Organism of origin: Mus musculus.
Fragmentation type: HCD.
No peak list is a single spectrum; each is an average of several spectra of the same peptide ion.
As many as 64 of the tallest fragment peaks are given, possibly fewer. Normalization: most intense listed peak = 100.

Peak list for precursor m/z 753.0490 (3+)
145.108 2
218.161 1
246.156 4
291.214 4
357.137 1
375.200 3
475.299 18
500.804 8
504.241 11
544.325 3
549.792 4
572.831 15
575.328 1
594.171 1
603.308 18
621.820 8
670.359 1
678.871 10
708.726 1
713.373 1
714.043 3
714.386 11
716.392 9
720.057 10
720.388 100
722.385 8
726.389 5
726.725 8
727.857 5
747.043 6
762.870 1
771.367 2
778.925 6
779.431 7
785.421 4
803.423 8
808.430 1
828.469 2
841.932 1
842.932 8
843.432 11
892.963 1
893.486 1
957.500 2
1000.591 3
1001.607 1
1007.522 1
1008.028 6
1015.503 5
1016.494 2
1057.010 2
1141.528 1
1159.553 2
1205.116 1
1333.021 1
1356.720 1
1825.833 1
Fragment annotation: intact tag 145.108, a1+ 218.161, b1+ 246.156, y1+ 291.214, int. SPDG 357.137, b2+ 375.200, y3+ 475.299, y7-H3PO4++ 500.804, b3+ 504.241, y4-H3PO4+ 544.325, y7++ 549.792, y9-H3PO4++ 572.831, b4+ 603.308, y9++ 621.820, y11-H3PO4++ 678.871, b5+ 716.392, parent-H3PO4+++ 720.388, y12-H3PO4++ 722.385, y11++ 727.857, parent-H2O+++ 747.043, y12++ 771.367, y13-H3PO4++ 778.925, y13-H3PO4++ isotope 779.431, b6-H2O+ 785.421, b6+ 803.423, b13++ 808.430, y14-H3PO4++ 828.469, b14-H3PO4++ 842.932, b14-H3PO4++ isotope 843.432, y16-H3PO4++ 957.500, y7-H3PO4+ 1000.591, y7-H3PO4+ isotope 1001.607, b8+ 1015.503, b8+ isotope 1016.494, b10+ 1159.553, y11-H3PO4+ 1356.720
Proposed peptides:
#1 [iTRAQ4plex]-TEEVLSPDGSPSK[iTRAQ4plex]S[Phospho]PSK[iTRAQ4plex] (confidence 95%)
Formula: C85[13C]9H158N22[15N]3O36P
Bond coverage: 11 of 16
Source protein: Gamma-adducin (Add3, Q9QYB5)
Taxon: Mus musculus